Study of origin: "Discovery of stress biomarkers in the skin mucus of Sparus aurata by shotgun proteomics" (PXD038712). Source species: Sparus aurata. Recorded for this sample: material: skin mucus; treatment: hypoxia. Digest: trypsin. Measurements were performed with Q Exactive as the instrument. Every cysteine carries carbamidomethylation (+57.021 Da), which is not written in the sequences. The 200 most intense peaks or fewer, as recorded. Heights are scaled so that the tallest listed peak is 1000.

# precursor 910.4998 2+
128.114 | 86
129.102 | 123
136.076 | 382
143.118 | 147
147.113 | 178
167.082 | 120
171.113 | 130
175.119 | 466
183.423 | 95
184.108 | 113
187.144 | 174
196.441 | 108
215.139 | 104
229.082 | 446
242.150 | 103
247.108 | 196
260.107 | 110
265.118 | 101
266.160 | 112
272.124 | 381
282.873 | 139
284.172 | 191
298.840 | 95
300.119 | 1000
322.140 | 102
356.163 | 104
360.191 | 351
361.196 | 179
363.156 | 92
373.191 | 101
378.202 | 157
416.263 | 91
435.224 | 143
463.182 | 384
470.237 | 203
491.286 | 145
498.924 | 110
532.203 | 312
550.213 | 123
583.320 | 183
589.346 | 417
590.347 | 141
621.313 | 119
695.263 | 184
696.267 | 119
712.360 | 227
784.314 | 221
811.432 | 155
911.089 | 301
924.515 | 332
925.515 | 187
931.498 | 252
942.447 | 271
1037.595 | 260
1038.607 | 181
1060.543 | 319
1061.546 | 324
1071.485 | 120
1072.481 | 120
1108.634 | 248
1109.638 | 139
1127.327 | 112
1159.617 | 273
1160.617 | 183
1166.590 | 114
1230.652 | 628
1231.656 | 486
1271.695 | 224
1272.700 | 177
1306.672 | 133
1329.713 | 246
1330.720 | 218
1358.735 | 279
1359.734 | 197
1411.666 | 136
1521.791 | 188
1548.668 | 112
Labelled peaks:
175.12 → y1
589.35 → y5
931.50 → y8
1060.54 → y9
1159.62 → y10
1230.65 → y11
1329.71 → y12
265.12 → b2
378.20 → b3
491.29 → b4
247.11 → b2-H2O
360.19 → b3-H2O
136.08 → immonium Y
361.20 → b3-H2O iso1
590.35 → y5 iso1
1061.55 → y9 iso1
1160.62 → y10 iso1
1231.66 → y11 iso1
1330.72 → y12 iso1
Potential peptides:
  YTLLVAVENEVPFAVR (0.99)
Precursor error: -1.6 ppm; Explained intensity: 34%; Backbone bonds with an ion: 9 of 15; Protein match: Cadherin-1 (CDH1, A0A0E3DBY0); Measured neutral mass: 1818.985 Da; Stretches of unproven order: Y1-T2, N9-V11, P12-V15